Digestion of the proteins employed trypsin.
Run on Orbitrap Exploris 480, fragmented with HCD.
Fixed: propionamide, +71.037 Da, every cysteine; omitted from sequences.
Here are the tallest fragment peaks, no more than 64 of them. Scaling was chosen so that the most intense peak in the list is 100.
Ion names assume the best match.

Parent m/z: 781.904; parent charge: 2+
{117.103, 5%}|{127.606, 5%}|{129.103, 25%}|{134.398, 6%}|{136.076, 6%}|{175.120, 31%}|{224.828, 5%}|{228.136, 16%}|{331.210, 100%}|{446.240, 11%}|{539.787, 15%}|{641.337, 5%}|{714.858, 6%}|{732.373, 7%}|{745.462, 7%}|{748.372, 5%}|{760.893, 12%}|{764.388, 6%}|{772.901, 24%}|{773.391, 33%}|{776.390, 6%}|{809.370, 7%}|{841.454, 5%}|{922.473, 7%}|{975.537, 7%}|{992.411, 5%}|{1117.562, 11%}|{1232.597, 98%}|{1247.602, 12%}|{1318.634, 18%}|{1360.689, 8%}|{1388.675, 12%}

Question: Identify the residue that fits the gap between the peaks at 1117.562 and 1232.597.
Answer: The separation is 115.035, consistent with aspartate (D) at residue mass 115.027.

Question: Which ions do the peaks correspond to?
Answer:
y_1	175.120
b_2	228.136
y_3	331.210
y_4	446.240
y_9++	539.787
b_6	641.337
y_13++	732.373
precursor-H2O++	772.901
precursor-NH3++	773.391
y_7	809.370
b_8	841.454
y_8	922.473
b_10	1117.562
b_11	1232.597
y_11-NH3	1247.602
y_12-NH3	1318.634
a_13	1360.689
b_13	1388.675

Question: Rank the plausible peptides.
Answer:
- VQAGERLSFEDGVR 99%

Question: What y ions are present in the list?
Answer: y1, y3, y4, y7, y8, y9 and y13.

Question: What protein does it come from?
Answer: Aminodeoxyfutalosine synthase (mqnE, A0A1M6J679, Desulfofundulus thermosubterraneus), residues 17 to 30.

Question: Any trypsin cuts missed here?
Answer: missed=1; after R6.

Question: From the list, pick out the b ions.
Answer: b2, b6, b8, b10, b11 and b13.